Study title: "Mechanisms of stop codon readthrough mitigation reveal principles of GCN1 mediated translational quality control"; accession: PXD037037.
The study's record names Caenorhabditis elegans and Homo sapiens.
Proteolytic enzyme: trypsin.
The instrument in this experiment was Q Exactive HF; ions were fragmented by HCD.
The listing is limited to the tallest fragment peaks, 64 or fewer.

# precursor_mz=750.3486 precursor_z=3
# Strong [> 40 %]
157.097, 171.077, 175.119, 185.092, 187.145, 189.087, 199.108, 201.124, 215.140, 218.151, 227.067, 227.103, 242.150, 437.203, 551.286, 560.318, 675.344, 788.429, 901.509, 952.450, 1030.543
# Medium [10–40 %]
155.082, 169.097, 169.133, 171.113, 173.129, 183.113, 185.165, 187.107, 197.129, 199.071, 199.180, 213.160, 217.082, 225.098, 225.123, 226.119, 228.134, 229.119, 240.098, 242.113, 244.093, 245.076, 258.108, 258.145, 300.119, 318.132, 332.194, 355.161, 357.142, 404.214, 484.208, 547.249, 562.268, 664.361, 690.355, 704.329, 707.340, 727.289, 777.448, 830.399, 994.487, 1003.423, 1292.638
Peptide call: [+42.0106]-SDTPEQEQDFELIDGAERK
ID confidence: 90%
Modifications: acetylation on the N-terminus
Theoretical neutral mass: 2248.0132 Da
Error: +4.8 ppm
Bond coverage: 8 of 18
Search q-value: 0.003
From protein: Uncharacterized protein (CELE_R07E5.7, Q21821)
Residues: 2-20
Taxon: Caenorhabditis elegans
Stretches of unproven order: S1-D2, P4-Q8, D9-F10, G15-K19
Ions assigned: 217.08 -> a2+; 227.07 -> b2-H2O+; 240.10 -> GAE-H2O internal; 244.09 -> DGA internal; 245.08 -> b2+; 258.11 -> GAE internal; 318.13 -> a3+; 355.16 -> PEQ internal; 560.32 -> y5+; 675.34 -> y6+; 727.29 -> PEQEQD internal; 788.43 -> y7+; 830.40 -> y14-H2O++; 901.51 -> y8+; 952.45 -> y16++; 1030.54 -> y9+; 1292.64 -> y11+